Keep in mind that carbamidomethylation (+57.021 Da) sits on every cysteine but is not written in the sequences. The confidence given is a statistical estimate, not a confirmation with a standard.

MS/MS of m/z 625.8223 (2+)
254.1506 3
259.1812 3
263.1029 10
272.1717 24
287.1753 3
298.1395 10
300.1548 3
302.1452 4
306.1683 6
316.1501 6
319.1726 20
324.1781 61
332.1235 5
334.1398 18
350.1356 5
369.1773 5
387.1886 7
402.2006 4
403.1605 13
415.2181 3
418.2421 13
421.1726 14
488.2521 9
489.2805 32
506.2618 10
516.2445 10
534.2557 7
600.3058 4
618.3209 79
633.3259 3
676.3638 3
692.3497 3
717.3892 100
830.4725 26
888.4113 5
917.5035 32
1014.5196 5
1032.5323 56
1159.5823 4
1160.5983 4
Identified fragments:
internal-FD 263.1029
internal-DSL-H2O 298.1395
internal-VEA 300.1548
y3-NH3 302.1452
internal-DSL 316.1501
y3 319.1726
internal-FDS-H2O 332.1235
b3 334.1398
internal-FDS 350.1356
internal-EAVS 387.1886
b4-H2O 403.1605
internal-DSLV 415.2181
y4 418.2421
b4 421.1726
y5 489.2805
a5 506.2618
b5-H2O 516.2445
b5 534.2557
y6-H2O 600.3058
y6 618.3209
b6 633.3259
y7 717.3892
y8 830.4725
y9 917.5035
y10-H2O 1014.5196
y10 1032.5323
Interpretation: AFDSLVEAVSGR
Probability correct: 0.99
Could also be: none found
Formula: C54H87N15O19; Monoisotopic mass: 1249.6303 Da; Error: -0.2 ppm; Explained intensity: 78%; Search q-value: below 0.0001; Protein's organism: Myxococcus xanthus; Neutral mass: 1249.630 Da

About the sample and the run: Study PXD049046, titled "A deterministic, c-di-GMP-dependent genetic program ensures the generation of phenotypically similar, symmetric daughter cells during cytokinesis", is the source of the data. The sample analysed here came from Myxococcus xanthus. Conditions of this sample: material: cells; treatment: biotin 100 µM and cephalexin 35 µg/ml; time: 4 h; medium: 1% CTT liquid medium; extract: streptavidin enrichment of biotinylated proteins, on-bead tryptic digest. Peptides were produced with trypsin as the protease. The peptide ions were fragmented by HCD; the mass spectrometer was Orbitrap Exploris 480.